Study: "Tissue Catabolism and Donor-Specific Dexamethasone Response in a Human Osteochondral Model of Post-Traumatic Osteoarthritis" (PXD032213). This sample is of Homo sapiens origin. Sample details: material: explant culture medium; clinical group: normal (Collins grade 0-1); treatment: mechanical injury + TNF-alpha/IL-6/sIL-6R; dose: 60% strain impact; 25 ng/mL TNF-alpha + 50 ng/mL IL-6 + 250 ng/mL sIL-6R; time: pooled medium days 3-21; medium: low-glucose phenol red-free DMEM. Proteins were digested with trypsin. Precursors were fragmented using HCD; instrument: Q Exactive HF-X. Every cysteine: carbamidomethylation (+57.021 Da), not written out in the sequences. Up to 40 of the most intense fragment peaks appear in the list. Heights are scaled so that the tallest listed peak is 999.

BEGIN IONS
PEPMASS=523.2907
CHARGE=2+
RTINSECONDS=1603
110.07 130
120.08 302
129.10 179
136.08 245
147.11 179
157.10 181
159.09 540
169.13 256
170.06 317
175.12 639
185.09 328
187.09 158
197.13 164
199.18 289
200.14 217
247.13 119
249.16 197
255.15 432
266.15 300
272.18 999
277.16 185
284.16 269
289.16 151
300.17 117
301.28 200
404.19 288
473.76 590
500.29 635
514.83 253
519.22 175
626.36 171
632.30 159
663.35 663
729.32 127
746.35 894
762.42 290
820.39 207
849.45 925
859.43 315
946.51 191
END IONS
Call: VPSVYPLDR
Conf.: 99%
Modifications: none | Cleavages seen: 6 of 8 | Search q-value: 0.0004 | Protein: Vascular cell adhesion protein 1 (VCAM1, P19320) | Protein's organism: Homo sapiens | Order taken from the database: P6-D8
Peak annotations: y1+ (175.12); y4+ (500.29); y5+ (663.35); y6+ (762.42); y7+ (849.45); y8+ (946.51); y8++ (473.76); b2+ (197.13); b3+ (284.16); b3-H2O+ (266.15); a2+ (169.13); Imm-Y (136.08)